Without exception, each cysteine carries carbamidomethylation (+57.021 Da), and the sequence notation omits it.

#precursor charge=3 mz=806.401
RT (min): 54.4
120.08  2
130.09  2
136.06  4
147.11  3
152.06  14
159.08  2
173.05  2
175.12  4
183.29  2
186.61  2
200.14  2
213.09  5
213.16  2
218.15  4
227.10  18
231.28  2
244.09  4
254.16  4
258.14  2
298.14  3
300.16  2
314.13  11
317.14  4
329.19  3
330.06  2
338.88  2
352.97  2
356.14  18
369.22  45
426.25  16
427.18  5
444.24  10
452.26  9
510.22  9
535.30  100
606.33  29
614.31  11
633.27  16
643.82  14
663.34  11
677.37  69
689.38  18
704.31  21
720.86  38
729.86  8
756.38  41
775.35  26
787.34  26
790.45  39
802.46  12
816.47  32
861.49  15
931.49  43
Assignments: 175.12 -> y1+, 369.22 -> y3+, 633.27 -> y5+, 317.14 -> y5++, 704.31 -> y6+, 775.35 -> y7+, 213.09 -> b2+, 314.13 -> b3+, 931.49 -> b9+, 643.82 -> b12++, 729.86 -> b14++, 254.16 -> y2-H2O+, 535.30 -> y5-H3PO4+, 606.33 -> y6-H3PO4+, 677.37 -> y7-H3PO4+, 790.45 -> y8-H3PO4+, 861.49 -> y9-H3PO4+, 720.86 -> b14-H2O++, 756.38 -> b15-H2O++, 227.10 -> internal-PE, 356.14 -> internal-PEE, 427.18 -> internal-PEEA, 452.26 -> internal-PTPR
Hits:
* DPTPRPPGLPEEATALAAPS(+79.97)PPR (prob. 0.99)
Modifications: phosphorylation on S20
Backbone bonds with an ion: 10 of 22
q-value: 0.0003
Protein match: Scavenger receptor class F member 2 (SCARF2, Q96GP6)
Location: 723-745
Measured neutral mass: 2416.181 Da
Residues the ladder does not order: D1-P2, P4-L9, P10-E12, A13-T14, A15-L16, P19-S20

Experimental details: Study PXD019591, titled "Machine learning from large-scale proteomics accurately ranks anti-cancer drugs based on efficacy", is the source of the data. Organism of origin: Homo sapiens. Conditions of this sample: material: cancer cell line. The digesting enzyme was trypsin. Instrument: Q Exactive Plus.